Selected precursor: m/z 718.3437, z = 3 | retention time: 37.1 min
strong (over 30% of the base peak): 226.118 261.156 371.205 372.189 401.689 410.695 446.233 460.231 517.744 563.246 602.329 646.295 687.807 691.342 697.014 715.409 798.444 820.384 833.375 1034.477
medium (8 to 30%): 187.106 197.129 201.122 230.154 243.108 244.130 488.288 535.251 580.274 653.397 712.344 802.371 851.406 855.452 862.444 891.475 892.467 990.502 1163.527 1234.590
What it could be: {"GRMSMKEVDEQM(ox)LNVQNK": "high"}
Modified residues: oxidation on M12 | Calculated monoisotopic mass: 2152.0075 Da | Error: +0.8 ppm | Share of listed intensity explained: 75% | Bonds covered: 11 of 17 | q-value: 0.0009 | Measured neutral mass: 2152.009 Da | Residues whose order the peaks leave open: G1-M5, V15-Q16, N17-K18
Ion assignments: int(QN) at 243.108; y2-NH3 at 244.130; y2 at 261.156; y3-H2O at 371.205; y3-NH3 at 372.189; b7-H2O^2+ at 401.689; b7^2+ at 410.695; b8^2+ at 460.231; y4 at 488.288; b9^2+ at 517.744; a5 at 535.251; b5 at 563.246; y5 at 602.329; b11^2+ at 646.295; b6 at 691.342; parent-CH4SO^3+ at 697.014; parent-H2O^3+ at 712.344; y6 at 715.409; b7-H2O at 802.371; b7 at 820.384; b14^2+ at 833.375; y7 at 862.444; y8 at 990.502; b9 at 1034.477; b10 at 1163.527; y10 at 1234.590

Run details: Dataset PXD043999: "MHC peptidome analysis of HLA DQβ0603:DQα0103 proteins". Sample organism: Homo sapiens. HLA class II DQB1*06:03:DQA1*01:03 proteins were purified from two EBV-transformed B cell lines and their bound peptides were identified by LC-MS/MS. The question is which HLA class I derived peptides are presented, in a line strongly reactive to a patient serum versus a weakly reactive one. The sample: material: EBV-transformed B cell line, HLA-DQ peptidome. The peptides were measured without protease digestion. The peptide ions were fragmented by HCD; the mass spectrometer was Q Exactive.